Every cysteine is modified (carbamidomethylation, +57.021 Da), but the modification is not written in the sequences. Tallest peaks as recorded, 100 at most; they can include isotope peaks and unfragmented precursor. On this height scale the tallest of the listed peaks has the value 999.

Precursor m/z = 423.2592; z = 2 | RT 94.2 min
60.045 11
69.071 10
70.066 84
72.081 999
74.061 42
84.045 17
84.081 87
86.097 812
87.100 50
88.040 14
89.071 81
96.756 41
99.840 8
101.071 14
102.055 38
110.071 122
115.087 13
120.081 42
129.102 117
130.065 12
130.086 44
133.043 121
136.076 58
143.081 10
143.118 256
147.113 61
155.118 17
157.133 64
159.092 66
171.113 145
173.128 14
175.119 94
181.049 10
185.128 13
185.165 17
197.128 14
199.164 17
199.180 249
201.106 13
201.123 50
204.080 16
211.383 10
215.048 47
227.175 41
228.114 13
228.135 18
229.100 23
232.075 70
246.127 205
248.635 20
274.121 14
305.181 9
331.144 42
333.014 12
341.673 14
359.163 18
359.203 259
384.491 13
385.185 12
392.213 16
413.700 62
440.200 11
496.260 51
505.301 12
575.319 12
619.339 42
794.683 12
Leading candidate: LINLSASK
Match probability: 98%
Formula: C37H68N10O12
Precursor mass error: +2.4 ppm
Share of listed intensity explained: 31%
Bond coverage: 5 of 7
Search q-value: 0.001
Observed mass: 844.504 Da
Stretches of unproven order: A6-S7
Peaks accounted for:
- y1 +K, 147.113
- y3 +AS, 305.181
- y4 +S, 392.213
- y5 +L, 505.301
- y6 +N, 619.339
- b2 +LI, 227.175
- y1-H2O, 129.102
- y1-NH3, 130.086
- a2, 199.180
- Imm-S, 60.045
- Imm-K-NH3, 84.081
- Imm-L/I, 86.097
- Imm-L/I isotope, 87.100

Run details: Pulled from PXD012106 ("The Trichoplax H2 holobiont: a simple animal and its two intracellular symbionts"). Origin (species): Trichoplax sp. H2. Recorded for this sample: material: whole animals. The proteins were cleaved with trypsin. Fragmentation was carried out by HCD, with Q Exactive as the instrument.